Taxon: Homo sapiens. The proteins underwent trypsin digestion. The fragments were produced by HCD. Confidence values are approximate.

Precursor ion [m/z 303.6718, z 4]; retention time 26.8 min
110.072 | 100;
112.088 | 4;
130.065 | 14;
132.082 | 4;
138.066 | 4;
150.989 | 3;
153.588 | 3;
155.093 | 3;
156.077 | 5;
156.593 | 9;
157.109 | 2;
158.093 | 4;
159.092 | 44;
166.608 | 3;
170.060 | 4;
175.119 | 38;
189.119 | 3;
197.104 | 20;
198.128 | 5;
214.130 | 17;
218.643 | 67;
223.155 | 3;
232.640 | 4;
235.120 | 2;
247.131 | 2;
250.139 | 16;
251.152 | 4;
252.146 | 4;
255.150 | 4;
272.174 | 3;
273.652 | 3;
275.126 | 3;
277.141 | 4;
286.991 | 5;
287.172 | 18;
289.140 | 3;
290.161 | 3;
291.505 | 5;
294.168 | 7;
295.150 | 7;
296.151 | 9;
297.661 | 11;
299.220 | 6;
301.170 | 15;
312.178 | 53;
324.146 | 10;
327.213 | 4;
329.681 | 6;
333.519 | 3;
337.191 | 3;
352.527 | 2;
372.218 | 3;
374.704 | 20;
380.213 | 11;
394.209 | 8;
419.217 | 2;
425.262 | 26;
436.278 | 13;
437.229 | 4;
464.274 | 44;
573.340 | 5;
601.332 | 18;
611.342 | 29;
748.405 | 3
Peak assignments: 175.12 (y1+); 312.18 (y2+); 156.59 (y2++); 425.26 (y3+); 611.34 (y4+); 748.41 (y5+); 374.70 (y5++); 250.14 (y5+++); 333.52 (y7+++); 214.13 (b2+); 327.21 (b3+); 464.27 (b4+); 232.64 (b4++); 601.33 (b5+); 301.17 (b5++); 394.21 (b6++); 157.11 (y1-H2O+); 158.09 (y1-NH3+); 294.17 (y2-H2O+); 295.15 (y2-NH3+); 297.66 (y4-NH3++); 197.10 (b2-NH3+); 299.22 (a3+); 436.28 (a4+); 573.34 (a5+); 223.16 (int. LH-CO); 247.13 (int. HH-CO); 251.15 (int. LH); 275.13 (int. HH); 296.15 (int. HW-CO); 324.15 (int. HW); 437.23 (int. HWL); 110.07 (Imm-H); 112.09 (Imm-R-NH3); 159.09 (Imm-W)
Best match: GRLHHWLHR
ID confidence: 99%
Could also be: n/a
Theoretical neutral mass: 1210.6584 Da
Error: -0.3 ppm